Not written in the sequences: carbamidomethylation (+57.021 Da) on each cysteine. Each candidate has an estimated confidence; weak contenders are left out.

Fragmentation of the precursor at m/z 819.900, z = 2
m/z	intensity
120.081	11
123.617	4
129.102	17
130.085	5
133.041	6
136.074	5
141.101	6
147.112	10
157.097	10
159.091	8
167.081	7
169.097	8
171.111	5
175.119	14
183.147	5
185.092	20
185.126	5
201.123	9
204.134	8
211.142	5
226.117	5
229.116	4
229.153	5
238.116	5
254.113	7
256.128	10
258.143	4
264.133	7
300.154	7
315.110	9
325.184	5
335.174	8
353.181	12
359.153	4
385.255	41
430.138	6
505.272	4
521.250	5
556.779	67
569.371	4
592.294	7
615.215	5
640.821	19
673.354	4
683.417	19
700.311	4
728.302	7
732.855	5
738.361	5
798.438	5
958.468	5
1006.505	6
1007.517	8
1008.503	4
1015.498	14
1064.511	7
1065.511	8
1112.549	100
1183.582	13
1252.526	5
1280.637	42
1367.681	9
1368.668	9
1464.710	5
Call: SSPSPAPGCDNAIPLR (confident, 99%)
PTMs: only the fixed ones
Explained intensity: 72%
Cleavages seen: 12 of 15
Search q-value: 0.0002
Source protein: Mucin-5B (MUC5B, Q9HC84)
Position in protein: 4999-5014
Taxon: Homo sapiens
Observed mass: 1637.785 Da
Order not fixed by the main ion series: A12-I13, P14-L15
Marked peaks: 175.119 y1, 385.255 y3, 569.371 y5, 683.417 y6, 798.438 y7, 958.468 y8, 1015.498 y9, 1112.549 y10, 556.779 y10^2, 1183.582 y11, 592.294 y11^2, 1280.637 y12, 640.821 y12^2, 1367.681 y13, 1464.710 y14, 732.855 y14^2, 359.153 b4, 254.113 b3-H2O, 141.101 internal PA-CO, 157.097 internal SP-CO, 167.081 internal SP-H2O, 169.097 internal PA, 183.147 internal IP-CO, 185.092 internal SP, 185.126 internal AI, 211.142 internal IP, 226.117 internal APG, 238.116 internal SPA-H2O, 256.128 internal SPA, 315.110 internal PGC, 353.181 internal PSPA, 430.138 internal PGCD, 615.215 internal PGCDNA, 133.041 C(cam) immonium

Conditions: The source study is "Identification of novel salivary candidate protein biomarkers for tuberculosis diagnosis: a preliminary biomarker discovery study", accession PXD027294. The sample analysed here came from Homo sapiens. Digestion was done with trypsin. The spectra come from Q Exactive, and fragmentation was by HCD.